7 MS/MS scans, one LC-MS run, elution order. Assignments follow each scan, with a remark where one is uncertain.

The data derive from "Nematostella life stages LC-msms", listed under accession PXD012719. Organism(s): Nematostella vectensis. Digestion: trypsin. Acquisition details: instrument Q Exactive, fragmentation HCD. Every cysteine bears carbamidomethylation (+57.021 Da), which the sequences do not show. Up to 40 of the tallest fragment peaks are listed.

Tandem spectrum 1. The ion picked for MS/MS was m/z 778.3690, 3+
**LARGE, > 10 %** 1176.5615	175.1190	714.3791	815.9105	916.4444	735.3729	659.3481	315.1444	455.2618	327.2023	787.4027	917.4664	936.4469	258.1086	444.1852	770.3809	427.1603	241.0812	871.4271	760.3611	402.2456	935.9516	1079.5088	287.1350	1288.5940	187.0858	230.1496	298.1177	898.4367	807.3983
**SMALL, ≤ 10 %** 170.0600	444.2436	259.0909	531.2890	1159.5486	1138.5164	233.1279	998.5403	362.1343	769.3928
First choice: EEWQEPTKQPYEQQENLR isolated at M+1
Est. probability: 99%
Matched intensity: 73% | Bond coverage: 10 of 17
Matched peaks: 175.12: y1; 402.25: y3; 531.29: y4; 659.35: y5; 787.40: y6; 916.44: y7; 1079.51: y8; 1176.56: y9; 815.91: y13 2+; 259.09: b2; 769.39: y6-H2O; 770.38: y6-NH3; 898.44: y7-H2O; 807.40: y13-NH3 2+; 871.43: y14-H2O 2+; 935.95: y15-NH3 2+; 241.08: b2-H2O; 427.16: b3-H2O; 1138.52: b9-H2O; 230.15: int TK; 258.11: int QE; 315.14: int WQ; 327.20: int PTK; 444.19: int EWQ; 455.26: int PTKQ; 936.45: y15-NH3 2+ isotope

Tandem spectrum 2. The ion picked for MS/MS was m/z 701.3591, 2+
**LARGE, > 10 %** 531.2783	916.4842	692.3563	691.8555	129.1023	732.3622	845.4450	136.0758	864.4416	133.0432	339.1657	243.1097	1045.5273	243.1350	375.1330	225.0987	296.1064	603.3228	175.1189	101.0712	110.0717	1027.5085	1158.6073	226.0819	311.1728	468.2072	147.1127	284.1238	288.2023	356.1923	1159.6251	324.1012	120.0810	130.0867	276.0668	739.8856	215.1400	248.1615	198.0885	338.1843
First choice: QNLEALENLNSR isolated at M+1
Est. probability: 99%
Matched intensity: 56% | Bond coverage: 7 of 11
Matched peaks: 175.12: y1; 603.32: y5; 732.36: y6; 845.45: y7; 916.48: y8; 1045.53: y9; 1158.61: y10; 243.11: b2; 356.19: b3; 1027.51: y9-H2O; 225.10: b2-H2O; 226.08: b2-NH3; 338.18: b3-H2O; 339.17: b3-NH3; 468.21: b4-NH3; 101.07: a1; 691.86: p-H2O 2+; 215.14: int LE-CO; 243.14: int LE; 692.36: p-H2O 2+ isotope

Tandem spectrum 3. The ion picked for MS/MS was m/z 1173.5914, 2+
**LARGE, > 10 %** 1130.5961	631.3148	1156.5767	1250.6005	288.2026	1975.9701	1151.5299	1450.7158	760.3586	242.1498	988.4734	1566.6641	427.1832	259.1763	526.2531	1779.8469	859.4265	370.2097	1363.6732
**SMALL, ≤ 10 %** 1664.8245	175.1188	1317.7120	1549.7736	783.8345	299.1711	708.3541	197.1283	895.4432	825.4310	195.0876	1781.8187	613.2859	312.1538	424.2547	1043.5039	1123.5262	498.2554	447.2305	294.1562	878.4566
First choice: AGLQPVDDVSIVYEVEPSGSQR isolated at M+1
Est. probability: 99%
Matched intensity: 60% | Bond coverage: 15 of 21
Matched peaks: 175.12: y1; 447.23: y4; 631.31: y6; 760.36: y7; 859.43: y8; 988.47: y9; 1151.53: y10; 1250.60: y11; 1363.67: y12; 1450.72: y13; 1549.77: y14; 1664.82: y15; 1779.85: y16; 1975.97: y18; 242.15: b3; 370.21: b4; 895.44: b9; 1043.50: y19-H2O 2+; 197.13: int PV; 299.17: int GLQ; 312.15: int PVD; 427.18: int PVDD; 526.25: int PVDDV; 613.29: int PVDDVS

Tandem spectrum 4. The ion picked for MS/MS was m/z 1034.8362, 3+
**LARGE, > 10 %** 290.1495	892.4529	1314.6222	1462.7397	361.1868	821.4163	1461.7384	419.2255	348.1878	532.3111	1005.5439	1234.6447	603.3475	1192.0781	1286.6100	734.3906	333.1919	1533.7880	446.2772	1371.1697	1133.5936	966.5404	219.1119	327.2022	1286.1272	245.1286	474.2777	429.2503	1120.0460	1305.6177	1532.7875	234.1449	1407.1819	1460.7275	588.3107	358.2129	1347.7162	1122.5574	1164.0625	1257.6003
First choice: AAFALGGMGSGFADDKEELTQLASMALANSK isolated at M+1
Est. probability: 99%
Matched intensity: 73% | Bond coverage: 19 of 30
Matched peaks: 234.14: y2; 348.19: y3; 419.23: y4; 532.31: y5; 603.35: y6; 734.39: y7; 821.42: y8; 892.45: y9; 1005.54: y10; 1133.59: y11; 1234.64: y12; 1347.72: y13; 1120.05: y21 2+; 1192.08: y23 2+; 1257.60: y24 2+; 1286.13: y25 2+; 1314.62: y26 2+; 1371.17: y27 2+; 290.15: b3; 361.19: b4; 474.28: b5; 588.31: b7; 1305.62: y26-H2O 2+; 333.19: a4; 446.28: a5; 219.11: int AF

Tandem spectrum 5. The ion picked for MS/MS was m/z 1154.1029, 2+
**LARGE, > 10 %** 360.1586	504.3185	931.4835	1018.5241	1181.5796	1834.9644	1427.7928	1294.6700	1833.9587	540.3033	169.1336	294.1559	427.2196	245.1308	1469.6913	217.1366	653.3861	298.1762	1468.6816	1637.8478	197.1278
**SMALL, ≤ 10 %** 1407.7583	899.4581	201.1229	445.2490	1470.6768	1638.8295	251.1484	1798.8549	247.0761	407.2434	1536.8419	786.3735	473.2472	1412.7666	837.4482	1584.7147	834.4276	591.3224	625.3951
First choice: LMDIPVTEILYSPSAGDPFLK isolated at M+1
Est. probability: 99%
Matched intensity: 80% | Bond coverage: 11 of 20
Matched peaks: 504.32: y4; 834.43: y8; 931.48: y9; 1018.52: y10; 1181.58: y11; 1294.67: y12; 1407.76: y13; 1637.85: y15; 1833.96: y17; 245.13: b2; 360.16: b3; 473.25: b4; 899.46: b8; 217.14: a2; 445.25: a4; 169.13: int PV-CO; 197.13: int PV; 201.12: int VT; 247.08: int MD; 298.18: int PVT; 427.22: int PVTE; 540.30: int PVTEI; 653.39: int PVTEIL; 1834.96: y17 isotope

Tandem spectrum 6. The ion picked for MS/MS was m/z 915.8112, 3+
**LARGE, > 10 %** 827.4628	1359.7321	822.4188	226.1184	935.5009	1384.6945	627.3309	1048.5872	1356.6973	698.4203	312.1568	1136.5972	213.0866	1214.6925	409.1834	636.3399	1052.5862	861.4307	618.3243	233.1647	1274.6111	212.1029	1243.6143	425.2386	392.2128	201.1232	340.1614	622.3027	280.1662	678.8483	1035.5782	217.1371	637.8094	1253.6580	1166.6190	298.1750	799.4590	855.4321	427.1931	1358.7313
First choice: LRDLTVEPQNSMPDVIIWMLSGTK isolated at M+2
Est. probability: 90%
Matched intensity: 70% | Bond coverage: 11 of 23
Matched peaks: 392.21: y4; 636.34: y6; 822.42: y7; 935.50: y8; 1048.59: y9; 1359.73: y12; 698.42: b6; 827.46: b7; 1052.59: b9; 1166.62: b10; 1253.66: b11; 627.33: b11 2+; 1384.69: b12; 618.32: y6-H2O; 1356.70: a12; 201.12: int TV; 213.09: int PD; 226.12: int PQ; 312.16: int PDV; 340.16: int PQN; 425.24: int PDVI; 427.19: int PQNS

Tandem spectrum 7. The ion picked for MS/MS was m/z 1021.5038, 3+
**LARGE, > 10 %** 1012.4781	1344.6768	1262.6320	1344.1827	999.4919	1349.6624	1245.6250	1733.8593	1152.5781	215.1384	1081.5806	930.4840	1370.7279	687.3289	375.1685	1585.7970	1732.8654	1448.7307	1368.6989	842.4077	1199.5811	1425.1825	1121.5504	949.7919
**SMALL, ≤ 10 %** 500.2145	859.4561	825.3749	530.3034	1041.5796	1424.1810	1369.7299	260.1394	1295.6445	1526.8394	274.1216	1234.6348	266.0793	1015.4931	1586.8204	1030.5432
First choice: TLCPTWDQ[+0.9840]TLIFHVDLFDSLENIQR
Est. probability: 60%
Other contenders: TLCPTWDQTLIFHVDLFDSLENIQR isolated at M+1 (30%)
The 1 Da shift has two readings: isotope or deamidation.
Matched peaks under the best match: 530.30: y4; 859.46: y7; 1121.55: y9; 1234.63: y10; 1349.66: y11; 1448.73: y12; 1585.80: y13; 1732.87: y14; 1030.54: y17 2+; 1152.58: y19 2+; 1245.63: y20 2+; 1344.68: y22 2+; 215.14: b2; 375.17: b3; 1015.49: p-H2O 3+; 500.21: int PTWD; 1733.86: y14 isotope